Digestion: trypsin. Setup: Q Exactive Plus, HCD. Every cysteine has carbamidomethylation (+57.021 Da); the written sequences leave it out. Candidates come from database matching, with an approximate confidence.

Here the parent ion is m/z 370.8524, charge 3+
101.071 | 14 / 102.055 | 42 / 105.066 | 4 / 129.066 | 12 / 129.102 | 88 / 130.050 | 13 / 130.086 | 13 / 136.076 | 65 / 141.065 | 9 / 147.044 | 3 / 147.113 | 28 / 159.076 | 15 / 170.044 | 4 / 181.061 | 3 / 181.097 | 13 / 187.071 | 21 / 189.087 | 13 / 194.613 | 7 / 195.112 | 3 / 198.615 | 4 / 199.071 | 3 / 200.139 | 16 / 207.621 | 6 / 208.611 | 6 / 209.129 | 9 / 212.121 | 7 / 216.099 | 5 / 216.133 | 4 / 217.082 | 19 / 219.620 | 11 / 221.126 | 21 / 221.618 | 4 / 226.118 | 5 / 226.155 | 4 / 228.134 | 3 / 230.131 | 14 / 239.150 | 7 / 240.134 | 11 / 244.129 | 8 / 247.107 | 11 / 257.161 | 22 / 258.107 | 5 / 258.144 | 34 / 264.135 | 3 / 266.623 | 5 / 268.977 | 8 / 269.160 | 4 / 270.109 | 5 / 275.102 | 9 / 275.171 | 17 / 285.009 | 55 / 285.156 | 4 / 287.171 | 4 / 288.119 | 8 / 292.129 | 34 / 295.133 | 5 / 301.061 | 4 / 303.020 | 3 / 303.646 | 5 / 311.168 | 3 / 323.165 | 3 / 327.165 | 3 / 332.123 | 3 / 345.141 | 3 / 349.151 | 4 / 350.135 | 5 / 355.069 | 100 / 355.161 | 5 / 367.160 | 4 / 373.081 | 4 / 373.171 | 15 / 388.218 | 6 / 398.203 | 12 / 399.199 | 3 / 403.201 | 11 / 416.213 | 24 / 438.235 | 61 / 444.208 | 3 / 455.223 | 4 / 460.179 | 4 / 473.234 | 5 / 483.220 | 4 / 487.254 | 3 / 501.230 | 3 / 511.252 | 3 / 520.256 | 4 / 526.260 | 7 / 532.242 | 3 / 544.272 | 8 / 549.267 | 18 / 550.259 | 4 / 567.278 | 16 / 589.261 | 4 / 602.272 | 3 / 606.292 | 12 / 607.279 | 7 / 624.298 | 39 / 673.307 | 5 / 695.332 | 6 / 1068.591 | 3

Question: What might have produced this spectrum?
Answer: AKSEAGEYQK (99%)

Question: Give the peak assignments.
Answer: 147.113: y1, 275.171: y2, 438.235: y3, 219.620: y3++, 567.278: y4, 624.298: y5, 695.332: y6, 520.256: y9++, 200.139: b2, 287.171: b3, 416.213: b4, 208.611: b4++, 487.254: b5, 244.129: b5++, 544.272: b6, 129.102: y1-H2O, 130.086: y1-NH3, 257.161: y2-H2O, 258.144: y2-NH3, 549.267: y4-H2O, 606.292: y5-H2O, 303.646: y5-H2O++, 511.252: y9-H2O++, 269.160: b3-H2O, 398.203: b4-H2O, 526.260: b6-H2O, 388.218: a4, 258.107: int. EAG, 270.109: int. SEA-H2O, 288.119: int. SEA, 332.123: int. GEY-H2O, 345.141: int. SEAG, 350.135: int. GEY, 101.071: immonium Q, 102.055: immonium E, 136.076: immonium Y

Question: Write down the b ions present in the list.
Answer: b2, b3, b4, b5 and b6.